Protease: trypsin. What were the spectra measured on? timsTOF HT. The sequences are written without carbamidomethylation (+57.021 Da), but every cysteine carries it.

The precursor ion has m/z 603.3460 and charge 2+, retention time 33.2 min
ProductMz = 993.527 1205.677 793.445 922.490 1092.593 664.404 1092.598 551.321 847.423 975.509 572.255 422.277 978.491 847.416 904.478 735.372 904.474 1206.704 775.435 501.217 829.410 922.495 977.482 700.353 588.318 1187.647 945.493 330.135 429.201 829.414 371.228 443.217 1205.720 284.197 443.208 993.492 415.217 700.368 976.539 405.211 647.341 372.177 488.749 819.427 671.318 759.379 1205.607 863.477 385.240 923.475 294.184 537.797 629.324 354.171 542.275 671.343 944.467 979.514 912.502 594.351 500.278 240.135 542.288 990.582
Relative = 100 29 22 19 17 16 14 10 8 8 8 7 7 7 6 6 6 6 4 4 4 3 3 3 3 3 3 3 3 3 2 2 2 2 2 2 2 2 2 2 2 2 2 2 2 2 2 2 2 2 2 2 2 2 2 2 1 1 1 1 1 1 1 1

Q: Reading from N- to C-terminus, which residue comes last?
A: K = lysine.

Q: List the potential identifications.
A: IVAEELEKFK, confident

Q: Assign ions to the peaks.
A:
294.184 y2
422.277 y3
551.321 y4
664.404 y5
793.445 y6
922.490 y7
993.527 y8
1092.593 y9
284.197 b3
542.288 b5
912.502 b8
775.435 y6-H2O
904.478 y7-H2O
975.509 y8-H2O
488.749 y8-NH3++
537.797 y9-H2O++
1205.677 precursor
371.228 internal LEK
372.177 internal EEL
405.211 internal EKF
429.201 internal VAEE
443.217 internal AEEL
501.217 internal EELE

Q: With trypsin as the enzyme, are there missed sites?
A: 1 missed: after K8.

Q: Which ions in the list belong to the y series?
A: y2, y3, y4, y5, y6, y7, y8 and y9.

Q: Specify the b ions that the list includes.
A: b3, b5 and b8.